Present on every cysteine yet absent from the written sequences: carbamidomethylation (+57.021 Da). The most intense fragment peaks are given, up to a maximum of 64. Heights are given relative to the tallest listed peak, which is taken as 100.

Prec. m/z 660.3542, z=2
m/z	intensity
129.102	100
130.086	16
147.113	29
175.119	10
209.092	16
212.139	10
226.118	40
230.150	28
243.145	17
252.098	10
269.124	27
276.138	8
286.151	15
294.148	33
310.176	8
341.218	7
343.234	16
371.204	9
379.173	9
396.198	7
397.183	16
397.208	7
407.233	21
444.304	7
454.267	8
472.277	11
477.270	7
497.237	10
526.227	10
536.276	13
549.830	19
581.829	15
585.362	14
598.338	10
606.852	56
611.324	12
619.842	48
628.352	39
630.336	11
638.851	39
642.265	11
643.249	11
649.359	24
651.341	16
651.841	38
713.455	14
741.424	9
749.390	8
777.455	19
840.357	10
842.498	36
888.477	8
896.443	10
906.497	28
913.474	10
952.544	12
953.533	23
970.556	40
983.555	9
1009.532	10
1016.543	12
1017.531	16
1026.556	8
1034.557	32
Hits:
1. (ac)-N(deam)KQEKLELM(ox)K (90%)
Formula: C56H98N14O20S; Error: +10.3 ppm; Precursor neutral mass: 1318.694 Da; Order not shown by the fragments: none
Labelled peaks:
129.102	100	y1-H2O
130.086	16	y1-NH3
147.113	29	y1
175.119	10	n/a
209.092	16	n/a
212.139	10	n/a
226.118	40	n/a
230.150	28	y2-CH4SO
243.145	17	n/a
252.098	10	n/a
269.124	27	n/a
276.138	8	y2-H2O
286.151	15	n/a
294.148	33	y2
310.176	8	n/a
341.218	7	n/a
343.234	16	y3-CH4SO
371.204	9	n/a
379.173	9	n/a
396.198	7	n/a
397.183	16	n/a
397.208	7	n/a
407.233	21	y3
444.304	7	n/a
454.267	8	n/a
472.277	11	y4-CH4SO
477.270	7	n/a
497.237	10	n/a
526.227	10	n/a
536.276	13	y4
549.830	19	y9-CH4SO(2+)
581.829	15	y9(2+)
585.362	14	y5-CH4SO
598.338	10	n/a
606.852	56	n/a
611.324	12	n/a
619.842	48	n/a
628.352	39	parent-CH4SO(2+)
630.336	11	n/a
638.851	39	n/a
642.265	11	n/a
643.249	11	n/a
649.359	24	y5
651.341	16	parent-H2O(2+)
651.841	38	parent-NH3(2+)
713.455	14	y6-CH4SO
741.424	9	n/a
749.390	8	n/a
777.455	19	y6
840.357	10	n/a
842.498	36	y7-CH4SO
888.477	8	n/a
896.443	10	b7-NH3
906.497	28	y7
913.474	10	n/a
952.544	12	n/a
953.533	23	n/a
970.556	40	y8-CH4SO
983.555	9	n/a
1009.532	10	n/a
1016.543	12	y8-H2O
1017.531	16	y8-NH3
1026.556	8	b8
1034.557	32	y8

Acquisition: Sampled organism(s): Borreliella burgdorferi. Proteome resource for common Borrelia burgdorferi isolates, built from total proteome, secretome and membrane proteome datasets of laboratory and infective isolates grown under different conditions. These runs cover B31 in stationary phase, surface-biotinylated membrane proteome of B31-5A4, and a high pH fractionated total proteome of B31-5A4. Experimental condition: run type: fraction series; strain: B31-5A4; extract: total proteome, high pH reversed-phase fractionation; fraction: fraction 13.